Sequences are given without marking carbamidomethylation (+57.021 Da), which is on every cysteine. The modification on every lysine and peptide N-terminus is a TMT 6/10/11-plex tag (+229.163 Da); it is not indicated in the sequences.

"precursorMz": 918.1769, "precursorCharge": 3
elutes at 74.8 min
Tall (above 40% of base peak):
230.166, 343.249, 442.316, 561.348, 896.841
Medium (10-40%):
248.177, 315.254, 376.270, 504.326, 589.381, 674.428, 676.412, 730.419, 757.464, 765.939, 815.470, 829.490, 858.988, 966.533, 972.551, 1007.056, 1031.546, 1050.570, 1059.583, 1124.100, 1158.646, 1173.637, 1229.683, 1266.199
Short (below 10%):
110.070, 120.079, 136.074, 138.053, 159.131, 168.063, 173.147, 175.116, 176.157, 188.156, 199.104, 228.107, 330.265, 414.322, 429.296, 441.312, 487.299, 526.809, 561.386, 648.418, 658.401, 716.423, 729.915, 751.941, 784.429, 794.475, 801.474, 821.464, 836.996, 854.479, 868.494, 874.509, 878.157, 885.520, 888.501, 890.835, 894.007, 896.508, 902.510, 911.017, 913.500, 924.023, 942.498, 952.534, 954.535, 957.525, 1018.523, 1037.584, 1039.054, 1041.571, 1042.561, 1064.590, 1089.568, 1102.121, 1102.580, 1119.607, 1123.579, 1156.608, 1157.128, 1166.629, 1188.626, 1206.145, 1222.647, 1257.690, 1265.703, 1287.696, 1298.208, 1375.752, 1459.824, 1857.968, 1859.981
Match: IVFSPEEAKAVSSQM[Oxidation]IGQK
Posterior probability: 0.99
PTMs: oxidation on M15 | Monoisotopic mass: 2751.5449 Da | Precursor error: -13.1 ppm | Explained intensity: 69% | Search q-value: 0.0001
Marked peaks: y1 = 376.270, y2 = 504.326, y3 = 561.348, y4 = 674.428, y5 = 821.464, y8 = 1123.579, y9 = 1222.647, y15++ = 1039.054, b1 = 343.249, b2 = 442.316, b3 = 589.381, b4 = 676.412, b6 = 902.510, b7 = 1031.546, b8 = 1102.580, b9 = 1459.824, b9++ = 730.419, b10++ = 765.939, b11++ = 815.470, b12++ = 858.988, b14++ = 966.533, y2-NH3 = 487.299, y5-CH4SO = 757.464, y6-CH4SO = 885.520, y7-CH4SO = 972.551, y8-CH4SO = 1059.583, y9-CH4SO = 1158.646, y10-CH4SO = 1229.683, y15-CH4SO++ = 1007.056, b4-H2O = 658.401, b14-H2O++ = 957.525, a1 = 315.254, a2 = 414.322, a3 = 561.386, a4 = 648.418, a6 = 874.509, prec-CH4SO+++ = 896.841, internal-AK = 429.296, internal-PEEAK = 784.429, immonium F = 120.079, intact tag = 230.166

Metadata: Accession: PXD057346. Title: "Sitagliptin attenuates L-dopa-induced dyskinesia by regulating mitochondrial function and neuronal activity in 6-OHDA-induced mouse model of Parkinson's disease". Taxonomy: Mus musculus. The sample was digested using trypsin. Data were collected with HCD fragmentation on Orbitrap Exploris 240.